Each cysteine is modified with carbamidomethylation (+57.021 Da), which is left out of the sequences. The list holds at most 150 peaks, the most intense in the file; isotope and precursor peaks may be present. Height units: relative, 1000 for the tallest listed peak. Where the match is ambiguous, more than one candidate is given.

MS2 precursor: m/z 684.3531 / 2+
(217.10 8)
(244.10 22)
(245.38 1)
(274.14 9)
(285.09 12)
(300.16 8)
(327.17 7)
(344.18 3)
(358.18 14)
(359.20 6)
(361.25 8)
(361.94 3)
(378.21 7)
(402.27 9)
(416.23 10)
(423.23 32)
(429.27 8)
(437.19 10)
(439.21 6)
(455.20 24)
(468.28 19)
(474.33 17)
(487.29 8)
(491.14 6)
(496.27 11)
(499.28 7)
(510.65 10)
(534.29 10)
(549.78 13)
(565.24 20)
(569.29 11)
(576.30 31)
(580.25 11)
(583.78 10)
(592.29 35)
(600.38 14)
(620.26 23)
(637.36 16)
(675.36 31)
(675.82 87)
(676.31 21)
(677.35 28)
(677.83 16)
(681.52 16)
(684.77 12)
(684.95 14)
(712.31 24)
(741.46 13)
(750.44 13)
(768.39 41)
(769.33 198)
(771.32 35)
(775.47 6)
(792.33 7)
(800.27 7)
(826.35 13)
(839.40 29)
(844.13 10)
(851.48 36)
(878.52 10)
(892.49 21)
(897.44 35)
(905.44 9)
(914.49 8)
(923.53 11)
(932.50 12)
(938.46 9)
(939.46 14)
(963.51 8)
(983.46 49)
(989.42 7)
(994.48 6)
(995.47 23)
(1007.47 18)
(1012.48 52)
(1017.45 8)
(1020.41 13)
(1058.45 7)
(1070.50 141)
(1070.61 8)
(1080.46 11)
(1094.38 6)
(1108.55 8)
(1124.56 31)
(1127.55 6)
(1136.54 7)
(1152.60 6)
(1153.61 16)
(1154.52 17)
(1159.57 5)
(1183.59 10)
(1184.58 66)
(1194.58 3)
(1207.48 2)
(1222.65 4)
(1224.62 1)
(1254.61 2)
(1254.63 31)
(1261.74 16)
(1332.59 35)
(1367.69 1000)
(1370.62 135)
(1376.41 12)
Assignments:
mz,ion
1367.69,p
769.33,y6
1070.50,y8
983.46,y7
592.29,y9++
675.36,p-H2O++
1254.63,y10
712.31,y5
565.24,y4
932.50,b8
583.78,y9-NH3++
1183.59,y9
914.49,b8-H2O
Possible identities:
1. LALSK[hydroxyisobutyryl]GFETCR (0.90)
Modified residues: hydroxyisobutyrylation on K5
Elemental formula: C59H98N16O19S
Monoisotopic mass: 1366.6915 Da
Intensity explained: 52%
Bond coverage: 8 of 10
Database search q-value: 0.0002
Organism: Mus musculus

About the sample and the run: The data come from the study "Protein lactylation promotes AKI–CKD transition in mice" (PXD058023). The sample comes from Mus musculus. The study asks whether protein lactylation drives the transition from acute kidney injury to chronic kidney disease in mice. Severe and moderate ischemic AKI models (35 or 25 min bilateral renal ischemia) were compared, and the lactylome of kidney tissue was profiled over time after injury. Conditions of this sample: material: kidney. Peptides were generated by digestion with trypsin. Source instrument: timsTOF Pro. Note that fragments of known charge are reported as if singly charged.